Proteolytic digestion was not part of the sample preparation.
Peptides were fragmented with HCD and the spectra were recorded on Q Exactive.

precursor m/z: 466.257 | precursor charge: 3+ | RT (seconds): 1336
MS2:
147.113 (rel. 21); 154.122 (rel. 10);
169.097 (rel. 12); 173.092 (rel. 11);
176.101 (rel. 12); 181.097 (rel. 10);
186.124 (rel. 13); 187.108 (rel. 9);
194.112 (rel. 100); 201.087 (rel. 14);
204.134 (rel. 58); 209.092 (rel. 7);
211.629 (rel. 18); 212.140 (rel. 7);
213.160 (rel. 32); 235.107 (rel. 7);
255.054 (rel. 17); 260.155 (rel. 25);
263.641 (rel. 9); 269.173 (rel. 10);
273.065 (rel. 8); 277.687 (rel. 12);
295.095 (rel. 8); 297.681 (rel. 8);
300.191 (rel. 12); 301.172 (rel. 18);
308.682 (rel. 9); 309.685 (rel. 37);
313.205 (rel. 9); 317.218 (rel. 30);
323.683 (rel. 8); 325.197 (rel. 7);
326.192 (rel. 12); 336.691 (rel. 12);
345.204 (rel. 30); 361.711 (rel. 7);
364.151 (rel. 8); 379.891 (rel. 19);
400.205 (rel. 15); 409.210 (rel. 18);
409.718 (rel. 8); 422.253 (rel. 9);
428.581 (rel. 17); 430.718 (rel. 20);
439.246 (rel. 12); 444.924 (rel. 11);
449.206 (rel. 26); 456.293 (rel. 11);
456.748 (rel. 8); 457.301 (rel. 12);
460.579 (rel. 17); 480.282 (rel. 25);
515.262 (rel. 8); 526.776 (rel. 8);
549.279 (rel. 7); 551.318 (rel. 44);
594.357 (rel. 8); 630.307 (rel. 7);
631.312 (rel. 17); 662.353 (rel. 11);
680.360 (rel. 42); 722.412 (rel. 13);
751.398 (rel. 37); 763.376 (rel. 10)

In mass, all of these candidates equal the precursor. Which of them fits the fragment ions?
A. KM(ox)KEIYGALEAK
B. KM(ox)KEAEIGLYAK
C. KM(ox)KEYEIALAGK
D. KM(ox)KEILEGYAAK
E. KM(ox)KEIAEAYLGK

Candidate E: KM(ox)KEIAEAYLGK. b and y ions matched: 3 for A, 2 for B, 2 for C, 3 for D and 8 for E.

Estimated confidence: 99%
Annotated peaks: 147.113 = y1 | 204.134 = y2 | 317.218 = y3 | 480.282 = y4 | 551.318 = y5 | 680.360 = y6 | 751.398 = y7 | 323.683 = b5^2+ | 186.124 = y2-H2O | 187.108 = y2-NH3 | 300.191 = y3-NH3 | 662.353 = y6-H2O | 212.140 = b2-CH4SO | 515.262 = b4-H2O | 444.924 = precursor-CH4SO^3+ | 460.579 = precursor-NH3^3+ | 364.151 = EAY internal